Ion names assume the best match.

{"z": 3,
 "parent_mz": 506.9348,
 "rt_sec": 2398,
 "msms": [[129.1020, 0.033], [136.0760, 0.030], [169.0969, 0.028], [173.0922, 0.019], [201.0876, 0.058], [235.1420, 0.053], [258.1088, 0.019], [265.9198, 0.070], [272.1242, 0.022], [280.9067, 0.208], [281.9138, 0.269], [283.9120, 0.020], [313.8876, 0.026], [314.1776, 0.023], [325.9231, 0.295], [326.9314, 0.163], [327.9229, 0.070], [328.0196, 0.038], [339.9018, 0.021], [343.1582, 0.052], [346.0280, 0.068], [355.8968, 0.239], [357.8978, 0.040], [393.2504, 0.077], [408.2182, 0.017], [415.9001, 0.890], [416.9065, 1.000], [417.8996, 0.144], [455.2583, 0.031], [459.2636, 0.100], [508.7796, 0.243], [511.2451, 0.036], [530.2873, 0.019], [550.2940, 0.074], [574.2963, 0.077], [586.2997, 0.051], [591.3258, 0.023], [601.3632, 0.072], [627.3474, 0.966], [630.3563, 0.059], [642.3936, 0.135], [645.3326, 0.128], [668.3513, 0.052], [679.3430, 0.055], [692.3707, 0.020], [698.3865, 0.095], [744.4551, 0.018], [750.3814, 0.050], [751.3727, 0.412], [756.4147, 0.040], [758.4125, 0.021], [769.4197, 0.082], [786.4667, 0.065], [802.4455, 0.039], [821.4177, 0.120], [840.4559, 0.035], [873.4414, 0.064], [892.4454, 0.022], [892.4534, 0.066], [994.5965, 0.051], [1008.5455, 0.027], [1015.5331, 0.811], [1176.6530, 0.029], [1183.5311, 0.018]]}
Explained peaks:
- 459.2636: y5
- 530.2873: y6
- 627.3474: y7
- 314.1776: y7 2+
- 698.3865: y8
- 769.4197: y9
- 840.4559: y10
- 1008.5455: y12
- 1176.6530: y14
- 201.0876: b2
- 272.1242: b3
- 343.1582: b4
- 511.2451: b6
- 679.3430: b8
- 750.3814: b9
- 821.4177: b10
- 892.4534: b11
- 129.1020: y1-H2O
- 173.0922: a2
Best hit: AEAAPAPAAAAPAPSGAK (prob. 0.99)
Elemental formula: C66H107N19O22
Theoretical neutral mass: 1517.7838 Da
Mass error: -0.8 ppm
Intensity explained: 23%
Bond coverage: 10 of 17
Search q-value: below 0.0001
Neutral mass: 1517.783 Da
Residues whose order the peaks leave open: A1-E2, P5-A6, P7-A8, P14-K18

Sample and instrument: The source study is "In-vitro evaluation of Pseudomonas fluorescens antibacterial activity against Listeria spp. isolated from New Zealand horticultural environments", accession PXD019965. Source species: Pseudomonas fluorescens. Experimental condition: material: cells; medium: BHI broth; time: 24 h growth; extract: whole-cell lysate, tryptic digest. Protein cleavage by trypsin. MS used: TripleTOF 6600.